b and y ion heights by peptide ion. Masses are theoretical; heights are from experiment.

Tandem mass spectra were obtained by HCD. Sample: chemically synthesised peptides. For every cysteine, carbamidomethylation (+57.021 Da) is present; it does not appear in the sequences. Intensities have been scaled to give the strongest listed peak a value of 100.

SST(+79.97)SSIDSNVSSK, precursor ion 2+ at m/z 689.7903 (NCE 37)
147.113 19 y1
175.071 18 b2
234.145 29 y2
321.177 60 y3
356.085 6 b3
420.245 17 y4
534.288 11 y5
621.320 46 y6
736.347 100 y7
849.431 50 y8
936.463 43 y9
1023.495 32 y10